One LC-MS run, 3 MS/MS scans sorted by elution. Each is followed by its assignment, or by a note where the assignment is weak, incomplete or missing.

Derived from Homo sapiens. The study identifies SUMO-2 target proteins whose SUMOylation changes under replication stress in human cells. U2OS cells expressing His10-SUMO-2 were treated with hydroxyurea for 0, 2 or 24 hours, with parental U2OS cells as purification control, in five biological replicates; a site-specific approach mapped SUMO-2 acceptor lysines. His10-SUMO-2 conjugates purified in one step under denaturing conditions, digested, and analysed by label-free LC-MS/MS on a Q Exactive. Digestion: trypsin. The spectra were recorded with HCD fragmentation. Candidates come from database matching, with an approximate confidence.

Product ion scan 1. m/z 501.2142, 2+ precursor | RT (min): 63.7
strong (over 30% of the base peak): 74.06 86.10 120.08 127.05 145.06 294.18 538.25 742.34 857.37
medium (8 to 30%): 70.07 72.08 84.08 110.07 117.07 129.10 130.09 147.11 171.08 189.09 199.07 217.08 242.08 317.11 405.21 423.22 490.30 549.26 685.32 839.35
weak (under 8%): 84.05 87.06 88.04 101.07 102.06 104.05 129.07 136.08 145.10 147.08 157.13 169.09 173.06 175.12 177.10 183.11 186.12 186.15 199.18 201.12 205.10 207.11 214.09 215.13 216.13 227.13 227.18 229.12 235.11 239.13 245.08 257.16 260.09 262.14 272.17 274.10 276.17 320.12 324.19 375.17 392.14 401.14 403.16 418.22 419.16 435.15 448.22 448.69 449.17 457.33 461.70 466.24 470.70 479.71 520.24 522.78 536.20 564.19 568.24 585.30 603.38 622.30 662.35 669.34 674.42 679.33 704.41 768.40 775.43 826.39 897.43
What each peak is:
147.11	y1+
294.18	y2+
423.22	y3+
538.25	y4+
685.32	y5+
742.34	y6+
857.37	y7+
145.06	b1+
260.09	b2+
317.11	b3+
129.10	y1-H2O+
130.09	y1-NH3+
276.17	y2-H2O+
405.21	y3-H2O+
520.24	y4-H2O+
839.35	y7-H2O+
242.08	b2-H2O+
117.07	a1+
173.06	internal DG
177.10	internal GF-CO
205.10	internal GF
217.08	internal DE-CO
245.08	internal DE
320.12	internal DGF
392.14	internal FDE
435.15	internal DGFD
449.17	internal GFDE
74.06	imm T
84.05	imm E-H2O
84.08	imm K-NH3
88.04	imm D
102.06	imm E
120.08	imm F
Top candidate: [Carbamyl]-TDGFDEFK - very high
Cleavages seen: 7 of 7
Species: Homo sapiens
Measured neutral mass: 1000.414 Da
Order not fixed by the main ion series: none

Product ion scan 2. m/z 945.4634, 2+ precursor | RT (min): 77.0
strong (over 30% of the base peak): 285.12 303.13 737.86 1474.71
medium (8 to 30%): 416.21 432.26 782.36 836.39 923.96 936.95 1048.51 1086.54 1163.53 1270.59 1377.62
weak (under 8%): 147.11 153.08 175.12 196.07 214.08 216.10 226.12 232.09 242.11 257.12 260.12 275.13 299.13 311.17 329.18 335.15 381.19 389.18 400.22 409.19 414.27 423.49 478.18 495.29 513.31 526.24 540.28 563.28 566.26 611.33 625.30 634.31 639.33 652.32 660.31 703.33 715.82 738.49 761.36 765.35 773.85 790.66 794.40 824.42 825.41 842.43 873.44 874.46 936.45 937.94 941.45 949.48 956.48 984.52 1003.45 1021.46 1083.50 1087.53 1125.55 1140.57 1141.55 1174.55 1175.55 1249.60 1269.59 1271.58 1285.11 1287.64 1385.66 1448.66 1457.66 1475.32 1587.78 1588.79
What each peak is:
175.12	y1+
432.26	y4+
634.31	y6+
765.35	y7+
836.39	y8+
949.48	y9+
1086.54	y10+
1249.60	y11+
625.30	y11++
1474.71	y13+
737.86	y13++
1587.78	y14+
794.40	y14++
873.44	y16++
232.09	b2+
303.13	b3+
416.21	b4+
941.45	b8+
214.08	b2-H2O+
285.12	b3-H2O+
275.13	a3+
936.45	precursor-H2O++
936.95	precursor-NH3++
226.12	internal PQ
389.18	internal PQY
526.24	internal PQYH
639.33	internal PQYHL
1588.79	y14+ isotope
Top candidate: [Carbamyl]-TSAIPQYHLAMSDGSIR - very high
Cleavages seen: 12 of 16
Species: Homo sapiens
Measured neutral mass: 1888.912 Da
Order not fixed by the main ion series: P5-Q6, S12-D13, G14-I16

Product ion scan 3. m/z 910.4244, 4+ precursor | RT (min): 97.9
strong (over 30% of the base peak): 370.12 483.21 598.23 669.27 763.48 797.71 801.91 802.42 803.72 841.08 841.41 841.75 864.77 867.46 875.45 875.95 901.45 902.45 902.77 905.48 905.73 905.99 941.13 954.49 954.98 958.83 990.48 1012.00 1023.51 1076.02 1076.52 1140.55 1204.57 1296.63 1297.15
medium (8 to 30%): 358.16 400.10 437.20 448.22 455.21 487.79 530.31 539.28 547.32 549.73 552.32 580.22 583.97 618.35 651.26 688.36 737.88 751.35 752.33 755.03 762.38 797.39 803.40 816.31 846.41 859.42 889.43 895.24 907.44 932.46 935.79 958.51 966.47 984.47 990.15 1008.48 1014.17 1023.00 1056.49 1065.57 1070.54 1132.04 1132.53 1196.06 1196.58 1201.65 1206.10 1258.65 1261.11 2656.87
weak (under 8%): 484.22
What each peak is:
530.31	y5+
688.36	y13++
737.88	y14++
801.91	y16++
875.45	y17++
583.97	y17+++
954.49	y19++
1012.00	y20++
1076.02	y21++
1140.55	y22++
1204.57	y23++
803.40	y23+++
1261.11	y24++
841.08	y24+++
1296.63	y25++
864.77	y25+++
907.44	y26+++
941.13	y27+++
1008.48	y29+++
902.45	y18-NH3++
1132.04	y22-NH3++
1196.06	y23-NH3++
370.12	b3-H2O+
483.21	b4-H2O+
598.23	b5-H2O+
669.27	b6-H2O+
358.16	internal ELD
875.95	y17++ isotope
1076.52	y21++ isotope
Top candidate: Q[Deamidated]EELDAMTQALQEQDSAFGAVHAQMHAAVGQLGR - moderate or QEELDAMTQALQEQDSAFGAVHAQMHAAVGQLGR selected as M+1 - very low or QEELDAMTQ[Deamidated]ALQEQDSAFGAVHAQMHAAVGQLGR - very low
Species: Homo sapiens
Measured neutral mass: 3637.668 Da